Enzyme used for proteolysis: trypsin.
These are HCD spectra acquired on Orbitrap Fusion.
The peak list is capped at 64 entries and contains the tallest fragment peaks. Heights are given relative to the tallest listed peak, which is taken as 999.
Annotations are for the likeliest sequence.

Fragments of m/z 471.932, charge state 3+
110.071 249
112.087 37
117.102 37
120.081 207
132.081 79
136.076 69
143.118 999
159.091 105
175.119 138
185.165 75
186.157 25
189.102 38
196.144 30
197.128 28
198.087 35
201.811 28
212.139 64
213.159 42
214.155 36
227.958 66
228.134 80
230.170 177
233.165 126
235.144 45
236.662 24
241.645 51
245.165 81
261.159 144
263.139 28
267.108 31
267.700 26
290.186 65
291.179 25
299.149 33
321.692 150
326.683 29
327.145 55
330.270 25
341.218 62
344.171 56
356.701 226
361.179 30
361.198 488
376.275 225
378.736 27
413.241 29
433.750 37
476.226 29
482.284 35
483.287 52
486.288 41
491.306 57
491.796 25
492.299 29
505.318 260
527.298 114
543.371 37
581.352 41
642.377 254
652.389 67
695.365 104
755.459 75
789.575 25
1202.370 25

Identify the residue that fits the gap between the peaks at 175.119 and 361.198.
A gap of 186.079 fits tryptophan (W), residue mass 186.079.

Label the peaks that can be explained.
175.12 -> y1, 361.20 -> y2, 476.23 -> y3, 356.70 -> b4++, 413.24 -> b5++, 527.30 -> b7++, 344.17 -> y2-NH3, 483.29 -> b2-NH3, 695.37 -> b4-NH3, 112.09 -> immonium R-NH3, 159.09 -> immonium W, 230.17 -> whole tag

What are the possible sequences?
(+229.16)-NRPDLLDWR, probability 98%

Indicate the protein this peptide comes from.
Short stop, isoform H (shot, A1Z9J3), residues 264 to 272.

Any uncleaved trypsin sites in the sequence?
The peptide contains none.